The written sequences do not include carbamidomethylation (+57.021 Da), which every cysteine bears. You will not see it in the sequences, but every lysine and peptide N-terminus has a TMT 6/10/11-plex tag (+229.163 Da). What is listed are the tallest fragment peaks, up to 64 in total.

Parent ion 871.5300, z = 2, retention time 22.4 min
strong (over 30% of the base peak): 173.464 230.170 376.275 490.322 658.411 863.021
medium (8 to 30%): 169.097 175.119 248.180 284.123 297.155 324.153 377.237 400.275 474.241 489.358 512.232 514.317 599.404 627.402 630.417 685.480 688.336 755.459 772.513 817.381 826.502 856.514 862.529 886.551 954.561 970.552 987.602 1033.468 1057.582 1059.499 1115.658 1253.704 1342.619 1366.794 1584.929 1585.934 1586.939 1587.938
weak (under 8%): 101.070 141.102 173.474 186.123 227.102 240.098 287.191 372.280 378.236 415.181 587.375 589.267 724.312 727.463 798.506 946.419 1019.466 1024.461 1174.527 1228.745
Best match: GLNLQTNSPVIK (firm)
PTMs: only the fixed ones
Elemental formula: C72[13C]8H138N18[15N]2O22
Matched intensity: 42%
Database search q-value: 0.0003
Protein's organism: Chaetomium thermophilum
Measured neutral mass: 1741.045 Da
Order not fixed by the main ion series: P9-V10
Fragment matches: imm(Q) 101.070 | intact tag 230.170 | b1 287.191 | a2 372.280 | y1 376.275 | b2 400.275 | y2 489.358 | b3 514.317 | a4 599.404 | b4 627.402 | y4 685.480 | a5 727.463 | b5 755.459 | y5 772.513 | b6 856.514 | precursor-18^2 862.529 | precursor-17^2 863.021 | y6 886.551 | b7 970.552 | y7 987.602 | b8 1057.582 | y8 1115.658 | y9 1228.745 | b10 1253.704 | b11 1366.794

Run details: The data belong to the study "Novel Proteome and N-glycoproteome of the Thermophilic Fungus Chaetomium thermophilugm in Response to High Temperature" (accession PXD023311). Species sampled: Thermochaetoides thermophila. Conditions of this sample: strain: CGMCC 3.17990; material: mycelium; medium: CCM medium; time: 3 days growth; temperature: 30, 50 and 55 °C mixed in one TMT set; fraction: 4. Digested with trypsin. Run on Q Exactive Plus, fragmented with HCD.